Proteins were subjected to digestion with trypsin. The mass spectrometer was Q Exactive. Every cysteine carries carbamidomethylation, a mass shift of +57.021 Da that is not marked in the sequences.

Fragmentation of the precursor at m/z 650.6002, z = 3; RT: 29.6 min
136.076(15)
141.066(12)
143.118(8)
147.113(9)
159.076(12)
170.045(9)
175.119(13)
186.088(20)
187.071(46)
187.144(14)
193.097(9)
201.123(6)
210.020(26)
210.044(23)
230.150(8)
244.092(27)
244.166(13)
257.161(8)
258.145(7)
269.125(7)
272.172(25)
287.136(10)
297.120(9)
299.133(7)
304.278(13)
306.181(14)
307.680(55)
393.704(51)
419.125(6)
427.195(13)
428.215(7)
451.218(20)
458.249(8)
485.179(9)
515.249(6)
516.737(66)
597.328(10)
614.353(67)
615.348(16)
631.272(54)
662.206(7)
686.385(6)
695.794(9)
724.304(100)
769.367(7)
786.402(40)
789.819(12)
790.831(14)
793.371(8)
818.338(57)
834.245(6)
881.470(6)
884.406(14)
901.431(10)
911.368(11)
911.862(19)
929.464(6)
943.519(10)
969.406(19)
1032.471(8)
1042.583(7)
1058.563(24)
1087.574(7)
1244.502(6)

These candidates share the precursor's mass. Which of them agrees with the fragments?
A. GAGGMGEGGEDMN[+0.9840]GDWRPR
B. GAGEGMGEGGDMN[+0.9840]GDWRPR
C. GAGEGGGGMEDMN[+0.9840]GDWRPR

B

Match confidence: 99%
Peak assignments: 159.08 internal-GE-CO, 175.12 y1, 186.09 b3, 187.07 internal-GE, 244.09 internal-GEG, 272.17 y2, 297.12 b4-H2O, 307.68 y4++, 393.70 y6++, 419.13 internal-GDMN[+0.9840], 451.22 y7++, 485.18 b6-H2O, 516.74 y8++, 597.33 y4-NH3, 614.35 y4, 631.27 y11++, 695.79 y12++, 724.30 y13++, 769.37 y6-NH3, 786.40 y6, 789.82 y14++, 818.34 y15++, 884.41 y7-NH3, 901.43 y7, 911.37 y17++, 911.86 y17++ isotope, 1032.47 y8, 1244.50 y11-NH3